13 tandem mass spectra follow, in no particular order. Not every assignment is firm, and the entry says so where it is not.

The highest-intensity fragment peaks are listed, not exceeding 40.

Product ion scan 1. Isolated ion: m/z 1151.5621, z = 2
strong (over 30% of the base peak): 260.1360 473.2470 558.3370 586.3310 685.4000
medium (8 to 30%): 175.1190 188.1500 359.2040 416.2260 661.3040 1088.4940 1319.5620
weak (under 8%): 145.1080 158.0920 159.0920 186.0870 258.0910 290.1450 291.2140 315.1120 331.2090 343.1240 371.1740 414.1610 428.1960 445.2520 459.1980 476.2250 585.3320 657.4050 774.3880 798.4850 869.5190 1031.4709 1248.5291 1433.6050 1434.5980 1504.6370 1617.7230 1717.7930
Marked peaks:
y1 175.1190
y2 290.1450
y3 476.2250
y5 661.3040
y6 774.3880
y8 1031.4709
y9 1088.4940
y10 1248.5291
y11 1319.5620
y12 1433.6050
y13 1504.6370
y14 1617.7230
b1 260.1360
b2 359.2040
b3 416.2260
b4 473.2470
b5 586.3310
b6 685.4000
b7 798.4850
b8 869.5190
y1-NH3 158.0920
y3-NH3 459.1980
a2 331.2090
a4 445.2520
a5 558.3370
a6 657.4050
int(AN) 186.0870
int(PC[Carbamidomethyl]) 258.0910
int(C[Carbamidomethyl]GP) 315.1120
int(PC[Carbamidomethyl]I) 371.1740
int(GPC[Carbamidomethyl]I) 428.1960
imm. W 159.0920
whole tag 145.1080
y12+i 1434.5980
Match: [iTRAQ4plex]-DVGGIVLANAC[Carbamidomethyl]GPC[Carbamidomethyl]IGQWDR [99%]
Bond coverage: 17 of 19 | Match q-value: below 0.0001 | Stretches of unproven order: P13-C14, G16-Q17

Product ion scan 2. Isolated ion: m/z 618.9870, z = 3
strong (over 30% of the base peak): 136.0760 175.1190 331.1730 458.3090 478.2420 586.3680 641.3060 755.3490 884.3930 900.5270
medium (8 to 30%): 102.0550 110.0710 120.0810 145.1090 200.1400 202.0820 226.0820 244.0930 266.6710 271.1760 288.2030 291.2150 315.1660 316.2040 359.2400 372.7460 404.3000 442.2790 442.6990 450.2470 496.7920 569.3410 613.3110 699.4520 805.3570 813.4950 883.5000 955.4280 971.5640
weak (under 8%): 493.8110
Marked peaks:
y1 175.1190
y2 288.2030
y3 359.2400
y4 458.3090
y5 586.3680
y6 699.4520
y7 813.4950
y8 900.5270
y9 971.5640
b2 331.1730
b3 478.2420
b4 641.3060
b5 755.3490
b6 884.3930
b7 955.4280
y2-NH3 271.1760
y5-NH3 569.3410
y8-NH3 883.5000
a3 450.2470
parent-NH3^3 613.3110
int(SN) 202.0820
int(NE-H2O) 226.0820
int(NE) 244.0930
int(SNL) 315.1660
imm. E 102.0550
imm. F 120.0810
imm. Y 136.0760
whole tag 145.1090
Match: [iTRAQ4plex]-GEFYNEASNLQVAIR [99%]
Bond coverage: 13 of 14 | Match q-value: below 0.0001 | Stretches of unproven order: G1-E2

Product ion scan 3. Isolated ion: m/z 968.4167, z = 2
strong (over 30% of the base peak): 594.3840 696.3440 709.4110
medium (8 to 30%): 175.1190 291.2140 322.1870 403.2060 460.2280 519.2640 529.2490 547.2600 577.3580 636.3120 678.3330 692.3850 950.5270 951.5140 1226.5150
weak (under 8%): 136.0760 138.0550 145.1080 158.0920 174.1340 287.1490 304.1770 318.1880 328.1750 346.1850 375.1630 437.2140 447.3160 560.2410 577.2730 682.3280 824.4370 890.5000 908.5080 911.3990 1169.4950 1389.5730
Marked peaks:
y1 175.1190
y7 577.2730
y11 911.3990
y15 1169.4950
y16 1226.5150
y17 1389.5730
b3 346.1850
b4 403.2060
b5 460.2280
b6 547.2600
y1-NH3 158.0920
y7-NH3 560.2410
b3-H2O 328.1750
b6-H2O 529.2490
a1 174.1340
a3 318.1880
a6 519.2640
imm. Y 136.0760
whole tag 145.1080
Match: [iTRAQ4plex]-GGSGGSYGGGGSGGGYGGGSGSR [90%]
Bond coverage: 9 of 22 | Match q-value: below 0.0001 | Stretches of unproven order: G1-S3, G9-S12, G13-Y16, G17-S22

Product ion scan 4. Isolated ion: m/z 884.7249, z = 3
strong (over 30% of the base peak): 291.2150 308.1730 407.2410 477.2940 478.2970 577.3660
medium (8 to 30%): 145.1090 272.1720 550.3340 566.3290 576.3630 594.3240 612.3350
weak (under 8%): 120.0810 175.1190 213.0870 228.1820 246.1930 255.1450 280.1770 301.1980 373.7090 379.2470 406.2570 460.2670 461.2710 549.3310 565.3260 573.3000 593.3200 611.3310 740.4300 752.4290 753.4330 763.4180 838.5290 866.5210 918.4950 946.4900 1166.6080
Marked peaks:
y1 175.1190
y2 272.1720
b5^2 373.7090
b7 946.4900
y2-NH3 255.1450
a7 918.4950
imm. F 120.0810
whole tag 145.1090
Match: [iTRAQ4plex]-RVSVC[Carbamidomethyl]AETFNPDEEEEDNDPR [60%]

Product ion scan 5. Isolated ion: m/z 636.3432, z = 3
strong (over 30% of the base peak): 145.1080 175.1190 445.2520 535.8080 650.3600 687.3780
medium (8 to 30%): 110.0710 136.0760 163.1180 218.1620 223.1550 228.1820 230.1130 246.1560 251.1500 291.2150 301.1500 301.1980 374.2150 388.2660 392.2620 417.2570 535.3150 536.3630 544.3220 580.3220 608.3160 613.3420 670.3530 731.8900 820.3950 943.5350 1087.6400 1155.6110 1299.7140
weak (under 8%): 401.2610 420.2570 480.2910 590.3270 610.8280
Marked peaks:
y1 175.1190
y6 590.3270
y7 687.3780
y8^2 480.2910
y9 1087.6400
y9^2 544.3220
y11 1299.7140
y11^2 650.3600
y12^2 731.8900
b1 246.1560
b2 374.2150
b3 445.2520
b4 608.3160
b6 820.3950
b8^2 610.8280
y7-NH3 670.3530
y9-H2O^2 535.3150
y9-NH3^2 535.8080
a1 218.1620
a3 417.2570
a4 580.3220
int(QK[iTRAQ4plex]) 401.2610
int(PDQK[iTRAQ4plex]) 613.3420
imm. Y 136.0760
whole tag 145.1080
Match: [iTRAQ4plex]-TQAYPDQK[iTRAQ4plex]PGTSGLR [99%]
Bond coverage: 9 of 14 | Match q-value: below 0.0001 | Stretches of unproven order: P5-D6, G10-L14

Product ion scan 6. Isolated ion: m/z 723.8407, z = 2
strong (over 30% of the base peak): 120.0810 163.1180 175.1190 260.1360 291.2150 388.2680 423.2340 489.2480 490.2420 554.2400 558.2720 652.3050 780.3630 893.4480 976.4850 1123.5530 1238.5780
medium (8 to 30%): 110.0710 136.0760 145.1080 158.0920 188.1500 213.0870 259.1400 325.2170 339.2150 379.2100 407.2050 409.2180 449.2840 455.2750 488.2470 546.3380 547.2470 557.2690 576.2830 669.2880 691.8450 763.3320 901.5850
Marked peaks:
y1 175.1190
y3 423.2340
y6 652.3050
y7 780.3630
y8 893.4480
b1 260.1360
b2 407.2050
b3 554.2400
y1-NH3 158.0920
y2-NH3 259.1400
y7-NH3 763.3320
y9-CH4SO 976.4850
y10-CH4SO 1123.5530
b3-CH4SO 490.2420
a2 379.2100
parent-CH4SO^2 691.8450
imm. F 120.0810
whole tag 145.1080
Match: [iTRAQ4plex]-DFM[Oxidation]IQGGDFTR [99%]
Bond coverage: 7 of 10 | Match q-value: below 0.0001 | Stretches of unproven order: G6-D8, F9-T10

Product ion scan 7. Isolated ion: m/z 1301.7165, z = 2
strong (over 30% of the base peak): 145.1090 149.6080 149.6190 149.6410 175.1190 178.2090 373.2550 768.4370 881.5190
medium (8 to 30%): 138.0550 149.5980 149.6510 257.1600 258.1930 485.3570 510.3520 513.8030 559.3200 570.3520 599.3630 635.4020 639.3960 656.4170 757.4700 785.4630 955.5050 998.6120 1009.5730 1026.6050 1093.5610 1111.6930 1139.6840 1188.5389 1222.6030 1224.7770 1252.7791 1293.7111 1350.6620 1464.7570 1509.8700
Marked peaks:
y1 175.1190
y3 373.2550
y5 559.3200
y10 1093.5610
y11 1222.6030
y12 1350.6620
b1 258.1930
b4 656.4170
b5 785.4630
b7 1026.6050
b8 1139.6840
b9 1252.7791
b11 1509.8700
y2-NH3 257.1600
b3-NH3 510.3520
b4-NH3 639.3960
b5-NH3 768.4370
b6-NH3 881.5190
b7-NH3 1009.5730
a5 757.4700
a7 998.6120
a8 1111.6930
a9 1224.7770
whole tag 145.1090
Match: [iTRAQ4plex]-LLREELQLLQEQGSYVGEVVR [99%]
Bond coverage: 11 of 20 | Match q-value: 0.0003 | Stretches of unproven order: L2-E4, L6-Q7, Q12-V16, G17-E18

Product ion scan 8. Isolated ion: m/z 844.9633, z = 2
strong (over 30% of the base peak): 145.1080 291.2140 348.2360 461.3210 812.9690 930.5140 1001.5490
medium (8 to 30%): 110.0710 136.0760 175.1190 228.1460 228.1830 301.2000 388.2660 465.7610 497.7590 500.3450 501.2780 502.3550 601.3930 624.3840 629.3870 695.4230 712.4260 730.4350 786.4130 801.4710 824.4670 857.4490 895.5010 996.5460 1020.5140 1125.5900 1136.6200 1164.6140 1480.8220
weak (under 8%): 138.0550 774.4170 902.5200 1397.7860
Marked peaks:
y1 291.2140
y2 348.2360
y3 461.3210
y4 624.3840
y5 695.4230
y6 824.4670
y7 895.5010
y8 996.5460
y9 1125.5900
y10 1397.7860
b6^2 497.7590
b2-CH4SO 500.3450
b3-CH4SO 629.3870
b4-CH4SO 730.4350
b5-CH4SO 801.4710
b6-CH4SO 930.5140
b7-CH4SO 1001.5490
b8-CH4SO 1164.6140
parent-CH4SO^2 812.9690
imm. Y 136.0760
whole tag 145.1080
Match: [iTRAQ4plex]-M[Oxidation]K[iTRAQ4plex]ETAEAYLGK[iTRAQ4plex] [99%]
Bond coverage: 10 of 10 | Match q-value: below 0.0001 | Stretches of unproven order: none

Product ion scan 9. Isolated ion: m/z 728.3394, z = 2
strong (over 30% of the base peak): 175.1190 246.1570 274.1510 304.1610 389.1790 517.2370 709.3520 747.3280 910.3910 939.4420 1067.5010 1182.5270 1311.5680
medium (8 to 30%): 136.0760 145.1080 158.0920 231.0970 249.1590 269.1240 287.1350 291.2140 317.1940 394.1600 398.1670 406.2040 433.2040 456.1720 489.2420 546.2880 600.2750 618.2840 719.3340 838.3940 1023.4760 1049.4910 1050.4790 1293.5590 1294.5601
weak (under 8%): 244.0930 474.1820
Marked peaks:
y1 175.1190
y2 304.1610
y3 433.2040
y4 546.2880
y5 709.3520
y6 838.3940
y7 939.4420
y8 1067.5010
y9 1182.5270
b1 274.1510
b2 389.1790
b3 517.2370
b4 618.2840
b5 747.3280
b6 910.3910
b7 1023.4760
y1-NH3 158.0920
y2-NH3 287.1350
y8-H2O 1049.4910
y8-NH3 1050.4790
b4-H2O 600.2750
a1 246.1570
a3 489.2420
parent-H2O^2 719.3340
int(TE) 231.0970
int(DQ) 244.0930
int(TEY) 394.1600
int(DQTE) 474.1820
imm. Y 136.0760
whole tag 145.1080
Match: [iTRAQ4plex]-EDQTEYLEER [99%]
Bond coverage: 9 of 9 | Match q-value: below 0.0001 | Stretches of unproven order: none

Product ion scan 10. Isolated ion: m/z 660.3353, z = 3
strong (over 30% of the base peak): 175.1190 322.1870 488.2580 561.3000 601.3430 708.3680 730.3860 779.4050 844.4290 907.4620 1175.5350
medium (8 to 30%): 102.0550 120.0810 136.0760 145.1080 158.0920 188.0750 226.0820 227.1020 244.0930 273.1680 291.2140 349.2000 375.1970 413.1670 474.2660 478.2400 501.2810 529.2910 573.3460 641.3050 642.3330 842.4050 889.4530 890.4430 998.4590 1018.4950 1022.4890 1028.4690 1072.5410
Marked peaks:
y1 175.1190
y3 375.1970
y4 474.2660
y5 561.3000
y6 708.3680
y7 779.4050
y8 907.4620
y9 1022.4890
b1 273.1680
b3 488.2580
b4 601.3430
b5 730.3860
b6 844.4290
b8 1072.5410
y1-NH3 158.0920
y8-H2O 889.4530
y8-NH3 890.4430
a4 573.3460
int(EN-H2O) 226.0820
int(EN) 244.0930
imm. E 102.0550
imm. F 120.0810
whole tag 145.1080
Match: [iTRAQ4plex]-QTNLENLDQAFSVAER [99%]
Bond coverage: 13 of 15 | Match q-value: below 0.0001 | Stretches of unproven order: T2-N3, A14-E15

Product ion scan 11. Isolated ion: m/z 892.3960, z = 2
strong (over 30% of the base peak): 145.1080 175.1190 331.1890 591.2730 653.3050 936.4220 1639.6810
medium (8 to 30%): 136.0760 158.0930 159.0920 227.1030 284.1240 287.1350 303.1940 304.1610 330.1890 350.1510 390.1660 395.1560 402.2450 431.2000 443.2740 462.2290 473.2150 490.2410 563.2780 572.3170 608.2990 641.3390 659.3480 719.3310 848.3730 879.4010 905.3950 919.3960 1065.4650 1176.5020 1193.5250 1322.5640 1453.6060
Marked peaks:
y1 175.1190
y2 304.1610
y3 490.2410
y4 653.3050
y6 879.4010
y7 936.4220
y8 1065.4650
y9 1193.5250
y10 1322.5640
y11 1453.6060
b1 331.1890
b2 462.2290
b3 591.2730
b4 719.3310
b5 848.3730
b6 905.3950
y1-NH3 158.0930
y2-NH3 287.1350
y3-NH3 473.2150
y6-H2O^2 431.2000
y7-NH3 919.3960
y9-NH3 1176.5020
a1 303.1940
a3 563.2780
int(PE) 227.1030
int(EGP) 284.1240
int(YW) 350.1510
int(PEY) 390.1660
imm. Y 136.0760
imm. W 159.0920
whole tag 145.1080
Match: [iTRAQ4plex]-WMEQEGPEYWER [99%]
Bond coverage: 10 of 11 | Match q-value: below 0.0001 | Stretches of unproven order: P7-E8

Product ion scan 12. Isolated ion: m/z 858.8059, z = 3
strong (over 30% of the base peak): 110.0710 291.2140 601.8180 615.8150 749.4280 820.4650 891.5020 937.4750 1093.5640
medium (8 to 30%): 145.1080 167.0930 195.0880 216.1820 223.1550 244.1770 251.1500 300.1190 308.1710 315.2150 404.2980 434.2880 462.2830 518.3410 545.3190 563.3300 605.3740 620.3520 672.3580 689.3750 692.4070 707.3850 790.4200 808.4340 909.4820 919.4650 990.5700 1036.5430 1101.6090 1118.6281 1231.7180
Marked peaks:
y1 291.2140
y2 404.2980
y3 518.3410
y4 605.3740
y5 692.4070
y6 749.4280
y7 820.4650
y8 891.5020
y9 990.5700
y10 1118.6281
y11 1231.7180
b1 244.1770
b2 315.2150
b3 462.2830
b4 563.3300
b5 620.3520
b6 707.3850
b7 808.4340
b8 937.4750
b9 1036.5430
b10 1093.5640
b11^2 615.8150
b12^2 672.3580
y10-NH3 1101.6090
b4-H2O 545.3190
b6-H2O 689.3750
b7-H2O 790.4200
b8-H2O 919.4650
a1 216.1820
a3 434.2880
a8 909.4820
int(GH-CO) 167.0930
int(GH) 195.0880
int(HL-CO) 223.1550
int(HL) 251.1500
int(GHL) 308.1710
imm. H 110.0710
whole tag 145.1080
Match: [iTRAQ4plex]-VAFTGSTEVGHLIQVAAGSSNLK[iTRAQ4plex] [99%]
Bond coverage: 22 of 22 | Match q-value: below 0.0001 | Stretches of unproven order: none

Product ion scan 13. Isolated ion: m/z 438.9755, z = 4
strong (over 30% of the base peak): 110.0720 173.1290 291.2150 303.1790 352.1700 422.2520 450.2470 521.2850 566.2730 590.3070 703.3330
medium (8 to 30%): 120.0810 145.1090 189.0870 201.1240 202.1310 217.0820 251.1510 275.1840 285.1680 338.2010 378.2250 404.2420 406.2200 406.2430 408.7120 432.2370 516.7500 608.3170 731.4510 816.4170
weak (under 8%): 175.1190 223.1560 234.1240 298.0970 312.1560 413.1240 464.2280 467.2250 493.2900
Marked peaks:
y1 291.2150
y2 406.2430
y3 566.2730
y4 703.3330
y4^2 352.1700
y5 816.4170
y5^2 408.7120
y7^2 516.7500
b1 202.1310
b2 303.1790
b3 450.2470
b4 521.2850
b5 608.3170
y6-H2O^2 464.2280
b2-H2O 285.1680
b3-H2O 432.2370
b5-H2O 590.3070
a2 275.1840
a3 422.2520
a4 493.2900
int(SL-CO) 173.1290
int(SE-CO) 189.0870
int(SL) 201.1240
int(SE) 217.0820
int(LH-CO) 223.1560
int(LH) 251.1510
int(HC[Carbamidomethyl]) 298.0970
int(HC[Carbamidomethyl]D) 413.1240
int(SELH) 467.2250
imm. H 110.0720
imm. F 120.0810
whole tag 145.1090
Match: [iTRAQ4plex]-GTFASLSELHC[Carbamidomethyl]DK[iTRAQ4plex] [99%]
Bond coverage: 11 of 12 | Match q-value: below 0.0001 | Stretches of unproven order: S7-E8

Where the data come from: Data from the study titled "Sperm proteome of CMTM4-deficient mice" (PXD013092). Origin (species): Mus musculus. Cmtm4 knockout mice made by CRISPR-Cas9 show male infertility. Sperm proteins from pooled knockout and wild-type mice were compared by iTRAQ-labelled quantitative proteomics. Pooled sperm proteins reduced with DTT, alkylated with iodoacetamide, trypsin digested overnight, iTRAQ labelled; analysed on a Q Exactive. Conditions of this sample: material: sperm; itraq mix: Cmtm4 knockout and wild type. The peptides come from proteins digested with trypsin. Note that the instrument was Q Exactive.